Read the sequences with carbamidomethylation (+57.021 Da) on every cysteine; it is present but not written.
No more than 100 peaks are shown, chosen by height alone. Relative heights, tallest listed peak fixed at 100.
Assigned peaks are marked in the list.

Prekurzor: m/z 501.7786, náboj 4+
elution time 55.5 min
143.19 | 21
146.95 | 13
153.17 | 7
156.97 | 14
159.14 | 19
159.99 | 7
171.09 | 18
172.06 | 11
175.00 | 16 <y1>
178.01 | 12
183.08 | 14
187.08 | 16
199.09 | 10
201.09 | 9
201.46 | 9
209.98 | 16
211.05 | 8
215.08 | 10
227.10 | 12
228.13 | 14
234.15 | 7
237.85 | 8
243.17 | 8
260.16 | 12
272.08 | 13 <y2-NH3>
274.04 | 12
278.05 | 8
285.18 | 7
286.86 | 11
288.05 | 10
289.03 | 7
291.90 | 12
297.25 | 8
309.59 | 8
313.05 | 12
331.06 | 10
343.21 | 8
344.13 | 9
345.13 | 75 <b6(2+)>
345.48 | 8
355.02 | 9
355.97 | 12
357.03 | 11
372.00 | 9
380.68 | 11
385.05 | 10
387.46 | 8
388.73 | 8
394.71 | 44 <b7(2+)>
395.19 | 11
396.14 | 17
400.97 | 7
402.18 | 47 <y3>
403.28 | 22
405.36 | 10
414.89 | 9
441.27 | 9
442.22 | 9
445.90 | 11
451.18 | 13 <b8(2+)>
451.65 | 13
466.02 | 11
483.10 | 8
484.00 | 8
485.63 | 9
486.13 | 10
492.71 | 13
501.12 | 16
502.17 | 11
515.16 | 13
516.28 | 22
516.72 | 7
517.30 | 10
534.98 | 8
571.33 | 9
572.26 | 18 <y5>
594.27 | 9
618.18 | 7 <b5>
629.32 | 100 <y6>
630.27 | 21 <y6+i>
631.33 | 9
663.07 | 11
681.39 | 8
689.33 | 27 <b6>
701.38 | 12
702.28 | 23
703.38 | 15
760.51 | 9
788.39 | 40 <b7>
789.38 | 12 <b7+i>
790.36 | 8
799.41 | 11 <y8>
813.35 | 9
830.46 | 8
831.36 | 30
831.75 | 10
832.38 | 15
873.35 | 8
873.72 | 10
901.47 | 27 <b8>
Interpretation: HRPQVAVICGSGLGGLINR 0.99
Modifications: only the fixed ones; Chemical formula: C85H146N30O24S; Calculated monoisotopic mass: 2003.0847 Da; Cleavages seen: 9 of 18; Precursor neutral mass: 2003.085 Da

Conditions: Proteolysis was carried out with trypsin. Tandem mass spectra were obtained by HCD. Fragments were measured at unit resolution, so match them within 0.5 m/z.